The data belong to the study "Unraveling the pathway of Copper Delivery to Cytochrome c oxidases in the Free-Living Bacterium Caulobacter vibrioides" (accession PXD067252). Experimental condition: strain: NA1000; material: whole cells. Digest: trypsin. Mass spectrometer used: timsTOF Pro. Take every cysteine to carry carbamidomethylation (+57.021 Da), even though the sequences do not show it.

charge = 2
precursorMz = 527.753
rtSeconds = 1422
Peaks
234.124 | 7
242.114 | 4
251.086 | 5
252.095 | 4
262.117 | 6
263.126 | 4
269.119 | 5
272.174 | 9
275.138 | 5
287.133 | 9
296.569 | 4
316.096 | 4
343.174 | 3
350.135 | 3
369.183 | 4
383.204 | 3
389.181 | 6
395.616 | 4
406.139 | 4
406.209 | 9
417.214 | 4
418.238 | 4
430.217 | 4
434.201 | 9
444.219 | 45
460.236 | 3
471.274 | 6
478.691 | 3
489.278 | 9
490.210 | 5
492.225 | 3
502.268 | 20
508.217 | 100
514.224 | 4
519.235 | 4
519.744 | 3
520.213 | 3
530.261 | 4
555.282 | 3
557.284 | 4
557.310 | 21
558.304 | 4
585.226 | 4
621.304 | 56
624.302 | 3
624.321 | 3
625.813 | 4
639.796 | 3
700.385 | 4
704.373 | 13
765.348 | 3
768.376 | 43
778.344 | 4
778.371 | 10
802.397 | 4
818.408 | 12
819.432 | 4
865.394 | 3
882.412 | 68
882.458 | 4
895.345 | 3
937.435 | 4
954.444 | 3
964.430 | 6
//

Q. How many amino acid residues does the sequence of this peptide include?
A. The peptide is 9 residues long.

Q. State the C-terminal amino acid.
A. R, arginine.

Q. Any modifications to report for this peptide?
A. The answer is yes: oxidation on M7.

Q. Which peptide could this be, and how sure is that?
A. TANFIGM(+15.99)ER
Probability correct: 0.99
Also possible: n/a

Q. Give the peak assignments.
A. 234.124 -> NF-CO internal, 262.117 -> NF internal, 287.133 -> b3+, 406.209 -> a4+, 434.201 -> b4+, 444.219 -> y4-CH4SO+, 490.210 -> y4-H2O+, 508.217 -> y4+, 519.235 -> prec-NH3++, 530.261 -> b5-NH3+, 621.304 -> y5+, 704.373 -> y6-CH4SO+, 768.376 -> y6+, 818.408 -> y7-CH4SO+, 865.394 -> y7-NH3+, 882.412 -> y7+

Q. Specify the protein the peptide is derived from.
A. Nitrogen assimilation regulatory protein ntrX (ntrX, A0A0H3C963), residues 433 to 441.

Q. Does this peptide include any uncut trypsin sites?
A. Zero.